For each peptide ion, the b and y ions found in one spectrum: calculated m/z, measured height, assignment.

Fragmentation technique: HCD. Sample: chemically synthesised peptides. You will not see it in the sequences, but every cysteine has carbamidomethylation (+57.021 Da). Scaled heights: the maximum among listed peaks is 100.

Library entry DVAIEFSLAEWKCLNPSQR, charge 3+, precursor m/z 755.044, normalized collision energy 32
175.1190	8	y1
215.1026	99	b2
244.1348	3	y4^2+
286.1397	100	b3
303.1775	1	y2
390.2096	4	y3
399.2238	10	b4
487.2623	49	y4
501.7611	6	y8^2+
528.2664	6	b5
594.8008	10	y9^2+
601.3052	28	y5
659.3221	9	y10^2+
675.3348	1	b6
694.8406	18	y11^2+
714.3893	13	y6
751.3826	12	y12^2+
794.8987	31	y13^2+
868.4329	52	y14^2+
874.4200	44	y7
932.9542	91	y15^2+
989.4962	34	y16^2+
1002.5150	23	y8
1025.0148	62	y17^2+
1188.5942	20	y9
1317.6368	11	y10
1388.6740	10	y11

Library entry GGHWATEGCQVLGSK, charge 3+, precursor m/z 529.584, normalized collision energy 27
147.1128	15	y1
234.1448	13	y2
252.1091	12	b3
252.1630	3	y5^2+
291.1663	86	y3
305.6403	6	b6^2+
316.1923	7	y6^2+
370.1616	9	b7^2+
396.2076	25	y7^2+
398.6723	13	b8^2+
404.2504	90	y4
424.7184	17	y8^2+
438.1884	13	b4
478.6876	17	b9^2+
489.2397	4	y9^2+
503.3188	83	y5
509.2256	34	b5
539.7635	2	y10^2+
542.7169	27	b10^2+
592.2511	31	b11^2+
610.2732	37	b6
631.3774	100	y6
648.7932	4	b12^2+
739.3158	31	b7
791.4080	30	y7
796.3373	31	b8
848.4294	61	y8
956.3679	11	b9
977.4720	9	y9
1078.5198	3	y10
1084.4265	12	b10
1183.4949	4	b11

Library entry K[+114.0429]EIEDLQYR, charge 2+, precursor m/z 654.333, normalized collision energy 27
175.1190	12	y1
338.1823	16	y2
372.1878	24	b2
466.2408	15	y3
485.2718	24	b3
579.3250	24	y4
614.3144	8	b4
694.3519	25	y5
823.3945	49	y6
842.4254	7	b6
936.4785	100	y7
970.4840	8	b7
1065.5211	22	y8
1133.5474	4	b8

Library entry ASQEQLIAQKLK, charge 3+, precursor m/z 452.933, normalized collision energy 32
147.1128	12	y1
159.0764	17	b2
260.1969	11	y2
287.1350	2	b3
294.1974	7	y5^2+
350.7394	5	y6^2+
388.2918	16	y3
407.2815	2	y7^2+
416.1776	6	b4
471.3108	3	y8^2+
516.3504	16	y4
535.8320	7	y9^2+
544.2361	10	b5
587.3875	100	y5
599.8613	4	y10^2+
643.3774	10	y11^2+
657.3203	8	b6
700.4716	43	y6
813.5557	23	y7
941.6143	9	y8
1070.6569	8	y9

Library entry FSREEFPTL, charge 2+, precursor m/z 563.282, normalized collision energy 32
132.1019	9	y1
233.1496	7	y2
325.1506	2	b5^2+
330.2024	20	y3
391.2088	2	b3
398.6848	3	b6^2+
447.2112	6	b7^2+
477.2708	1	y4
497.7351	2	b8^2+
520.2514	3	b4
649.2940	57	b5
796.3624	100	b6
978.4891	1	y8
994.4629	10	b8

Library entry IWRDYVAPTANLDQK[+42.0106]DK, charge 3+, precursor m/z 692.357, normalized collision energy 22
147.1128	2	y1
262.1397	3	y2
394.7111	2	y6^2+
417.2189	4	b6^2+
432.2453	4	y3
451.7325	6	y7^2+
452.7374	9	b7^2+
487.2511	6	y8^2+
501.2638	6	b8^2+
537.7749	2	y9^2+
551.7877	12	b9^2+
560.3038	7	y4
586.3013	100	y10^2+
587.3062	16	b10^2+
621.8199	23	y11^2+
644.3276	18	b11^2+
675.3308	39	y5
700.8697	23	b12^2+
734.3621	2	b5
758.3832	1	b13^2+
788.4149	12	y6
833.4304	20	b6
902.4578	30	y7
904.4676	78	b7
907.4652	3	b15^2+
964.9787	3	b16^2+
973.4949	11	y8
1074.5426	8	y9
1102.5680	4	b9
1171.5953	20	y10
1173.6051	6	b10
1242.6324	1	y11
1287.6481	3	b11